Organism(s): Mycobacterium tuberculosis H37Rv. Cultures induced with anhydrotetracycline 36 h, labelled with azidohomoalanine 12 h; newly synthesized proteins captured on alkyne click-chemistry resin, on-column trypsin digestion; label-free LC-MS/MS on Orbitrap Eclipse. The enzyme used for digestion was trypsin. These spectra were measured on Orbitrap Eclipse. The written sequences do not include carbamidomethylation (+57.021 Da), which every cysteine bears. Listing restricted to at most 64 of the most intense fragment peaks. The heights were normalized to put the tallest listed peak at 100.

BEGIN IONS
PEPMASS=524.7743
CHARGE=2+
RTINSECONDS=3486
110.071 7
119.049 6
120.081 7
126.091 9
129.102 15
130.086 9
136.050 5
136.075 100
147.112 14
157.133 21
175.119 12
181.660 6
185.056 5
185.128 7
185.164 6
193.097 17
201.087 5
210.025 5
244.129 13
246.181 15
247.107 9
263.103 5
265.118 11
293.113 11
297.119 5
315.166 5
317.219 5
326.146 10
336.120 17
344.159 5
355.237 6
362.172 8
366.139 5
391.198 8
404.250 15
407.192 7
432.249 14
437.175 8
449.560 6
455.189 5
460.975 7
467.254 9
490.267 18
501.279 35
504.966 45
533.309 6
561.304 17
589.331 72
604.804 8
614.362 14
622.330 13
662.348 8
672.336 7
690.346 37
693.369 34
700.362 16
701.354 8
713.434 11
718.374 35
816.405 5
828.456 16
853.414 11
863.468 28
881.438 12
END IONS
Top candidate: GYDVLPQTR - 99%
PTMs: none
Chemical formula: C46H73N13O15
Calculated monoisotopic mass: 1047.5349 Da
Precursor error: -0.8 ppm
Intensity explained: 24%
Bond coverage: 5 of 8
Protein: Conserved protein (Rv1069c, O53417)
Position in protein: 513-521
Residues whose order the peaks leave open: G1-Y2, P6-T8
Annotated peaks: 136.08 -> imm. Y, 175.12 -> y1, 193.10 -> a2, 336.12 -> b3, 501.28 -> y4, 614.36 -> y5, 713.43 -> y6, 828.46 -> y7